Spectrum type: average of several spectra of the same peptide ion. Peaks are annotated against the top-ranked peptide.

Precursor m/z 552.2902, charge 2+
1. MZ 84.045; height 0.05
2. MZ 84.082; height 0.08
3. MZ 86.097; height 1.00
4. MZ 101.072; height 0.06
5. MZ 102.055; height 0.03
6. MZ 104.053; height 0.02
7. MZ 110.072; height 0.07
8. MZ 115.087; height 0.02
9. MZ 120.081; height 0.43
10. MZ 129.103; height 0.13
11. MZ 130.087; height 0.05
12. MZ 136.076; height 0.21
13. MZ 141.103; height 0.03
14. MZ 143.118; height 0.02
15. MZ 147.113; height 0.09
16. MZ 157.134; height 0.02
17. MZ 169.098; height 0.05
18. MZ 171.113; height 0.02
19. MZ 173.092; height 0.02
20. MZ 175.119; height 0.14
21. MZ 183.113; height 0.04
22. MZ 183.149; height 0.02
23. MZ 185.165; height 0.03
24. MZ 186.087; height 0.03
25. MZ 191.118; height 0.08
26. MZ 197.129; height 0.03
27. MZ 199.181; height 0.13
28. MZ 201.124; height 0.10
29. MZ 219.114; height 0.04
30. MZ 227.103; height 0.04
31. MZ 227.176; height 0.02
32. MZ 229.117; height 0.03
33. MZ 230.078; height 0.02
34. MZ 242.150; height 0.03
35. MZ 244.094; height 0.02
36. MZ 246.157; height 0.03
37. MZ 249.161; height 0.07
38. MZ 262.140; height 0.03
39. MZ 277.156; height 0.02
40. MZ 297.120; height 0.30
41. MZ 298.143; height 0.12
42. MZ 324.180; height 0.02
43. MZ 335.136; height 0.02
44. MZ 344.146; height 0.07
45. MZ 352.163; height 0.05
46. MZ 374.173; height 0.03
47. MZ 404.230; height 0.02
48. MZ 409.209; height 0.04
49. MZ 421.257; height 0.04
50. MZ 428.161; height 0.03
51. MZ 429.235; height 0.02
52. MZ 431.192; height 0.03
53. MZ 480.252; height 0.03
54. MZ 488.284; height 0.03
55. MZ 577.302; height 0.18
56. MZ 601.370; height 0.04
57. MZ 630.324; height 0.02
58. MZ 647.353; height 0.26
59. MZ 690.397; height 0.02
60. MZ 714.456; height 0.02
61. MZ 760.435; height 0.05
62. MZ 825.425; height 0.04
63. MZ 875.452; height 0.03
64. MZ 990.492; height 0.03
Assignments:
- 175.119: y1
- 421.257: y3
- 647.353: y5
- 324.180: y5^2+
- 760.435: y6
- 990.492: y8
- 229.117: b2
- 344.146: b3
- 404.230: y3-NH3
- 630.324: y5-NH3
- 429.235: y7-H2O^2+
- 201.124: a2
- 227.103: internal PE
- 374.173: internal PEF
- 84.045: imm(E-H2O)
- 86.097: imm(L/I)
- 102.055: imm(E)
- 120.081: imm(F)
Proposed peptides:
1. IS[+27.9949]DIPEFVR (prob. 80%)
2. [+27.9949]-ISDIPEFVR (prob. 20%)
The fragments leave the site open.

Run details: Taxon: Escherichia coli. The spectra were recorded with HCD fragmentation.